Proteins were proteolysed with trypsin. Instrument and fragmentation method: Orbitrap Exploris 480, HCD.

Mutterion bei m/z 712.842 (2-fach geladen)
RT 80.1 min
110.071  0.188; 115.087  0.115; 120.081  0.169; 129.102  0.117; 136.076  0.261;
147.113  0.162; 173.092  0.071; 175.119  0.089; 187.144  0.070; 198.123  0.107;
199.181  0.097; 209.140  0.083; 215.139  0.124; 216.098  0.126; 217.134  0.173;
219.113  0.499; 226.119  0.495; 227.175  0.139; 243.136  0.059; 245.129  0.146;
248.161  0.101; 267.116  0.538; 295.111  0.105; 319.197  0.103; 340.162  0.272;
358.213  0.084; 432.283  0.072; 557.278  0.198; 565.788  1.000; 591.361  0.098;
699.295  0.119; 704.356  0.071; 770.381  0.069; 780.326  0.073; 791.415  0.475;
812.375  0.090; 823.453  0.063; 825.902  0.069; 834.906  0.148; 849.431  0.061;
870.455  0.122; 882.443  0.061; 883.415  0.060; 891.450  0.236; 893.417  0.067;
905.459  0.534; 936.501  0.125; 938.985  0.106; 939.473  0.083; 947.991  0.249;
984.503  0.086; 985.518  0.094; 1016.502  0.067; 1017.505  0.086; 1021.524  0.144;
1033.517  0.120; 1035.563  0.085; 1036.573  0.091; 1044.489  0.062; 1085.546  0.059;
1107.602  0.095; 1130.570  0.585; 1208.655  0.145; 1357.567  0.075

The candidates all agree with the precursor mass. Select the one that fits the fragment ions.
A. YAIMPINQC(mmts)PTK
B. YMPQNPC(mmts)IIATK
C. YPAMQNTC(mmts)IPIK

Which one? B, YMPQNPC(mmts)IIATK. Matches among the b and y ions: 2 for A, 10 for B and 1 for C.

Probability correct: 99%
Ions assigned:
- y10^2, 565.788
- y10, 1130.570
- a2, 267.116
- y8, 905.459
- int PQ, 226.119
- y7, 791.415
- int PQN, 340.162
- imm. Y, 136.076
- y10-NH3^2, 557.278
- y1, 147.113
- int II, 227.175
- y9, 1033.517
- int PQNPC(mmts)I, 699.295
- y1-H2O, 129.102
- int PQ-CO, 198.123
- b2, 295.111
- y3, 319.197
- y2, 248.161
- int II-CO, 199.181
- y4, 432.283
- int AT, 173.092